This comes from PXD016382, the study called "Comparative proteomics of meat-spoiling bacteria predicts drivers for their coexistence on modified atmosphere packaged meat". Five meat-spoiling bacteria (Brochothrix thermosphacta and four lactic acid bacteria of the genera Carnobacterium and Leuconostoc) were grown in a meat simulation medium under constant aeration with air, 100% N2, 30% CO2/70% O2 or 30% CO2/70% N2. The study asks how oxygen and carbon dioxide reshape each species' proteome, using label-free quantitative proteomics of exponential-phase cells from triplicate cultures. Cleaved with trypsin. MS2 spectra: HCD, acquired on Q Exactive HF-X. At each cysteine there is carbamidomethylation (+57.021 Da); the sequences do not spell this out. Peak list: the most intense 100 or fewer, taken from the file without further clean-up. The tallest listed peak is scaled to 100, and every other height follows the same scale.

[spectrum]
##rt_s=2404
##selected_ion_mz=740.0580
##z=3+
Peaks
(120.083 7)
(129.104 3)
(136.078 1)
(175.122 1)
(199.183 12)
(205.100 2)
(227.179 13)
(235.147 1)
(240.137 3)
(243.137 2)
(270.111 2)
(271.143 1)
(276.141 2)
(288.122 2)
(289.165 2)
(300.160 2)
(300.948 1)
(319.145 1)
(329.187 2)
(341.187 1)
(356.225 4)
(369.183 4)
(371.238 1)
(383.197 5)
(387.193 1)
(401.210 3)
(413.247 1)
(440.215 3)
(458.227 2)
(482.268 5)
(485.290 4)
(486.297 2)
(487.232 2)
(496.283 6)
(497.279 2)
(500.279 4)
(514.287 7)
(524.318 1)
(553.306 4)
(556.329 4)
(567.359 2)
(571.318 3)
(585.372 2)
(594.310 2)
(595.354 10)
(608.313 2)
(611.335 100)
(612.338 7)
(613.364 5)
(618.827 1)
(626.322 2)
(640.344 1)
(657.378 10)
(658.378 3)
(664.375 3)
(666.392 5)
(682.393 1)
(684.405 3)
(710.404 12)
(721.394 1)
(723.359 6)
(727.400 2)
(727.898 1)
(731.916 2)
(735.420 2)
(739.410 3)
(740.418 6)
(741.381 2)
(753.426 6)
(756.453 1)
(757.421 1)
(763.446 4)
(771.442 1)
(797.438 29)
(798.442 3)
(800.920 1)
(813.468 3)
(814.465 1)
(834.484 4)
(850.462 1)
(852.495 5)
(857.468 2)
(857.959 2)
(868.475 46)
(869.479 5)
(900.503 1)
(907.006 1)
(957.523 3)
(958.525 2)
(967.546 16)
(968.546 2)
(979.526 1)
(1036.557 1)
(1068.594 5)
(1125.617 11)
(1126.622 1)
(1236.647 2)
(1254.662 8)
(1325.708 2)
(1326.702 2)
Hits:
1. FGGGSVLM[+15.9949]KPAAEGSGVTAGGPVR: 0.90
PTMs: oxidation on M8 | Elemental formula: C95H156N28O31S | Monoisotopic mass: 2217.1212 Da | Matched intensity: 15% | Protein match: Small ribosomal subunit protein uS5 (rpsE, A0A1D2L5F4) | Order not shown by the fragments: F1-G2, P10-E13, G20-V23
Assigned peaks:
120.08 imm F
175.12 y1
205.10 b2
319.15 b4
485.29 y5
486.30 y5 isotope
487.23 b6-H2O
556.33 y6
640.34 y7-NH3
657.38 y7
658.38 y7 isotope
727.40 y16++
727.90 y16++ isotope
756.45 y8
800.92 y17++
813.47 y9
814.47 y9 isotope
857.47 y18++
900.50 y10
907.01 y19++
957.52 y11
958.53 y11 isotope
1068.59 b12-CH4SO
1254.66 b14-CH4SO
1325.71 y15
1326.70 y15 isotope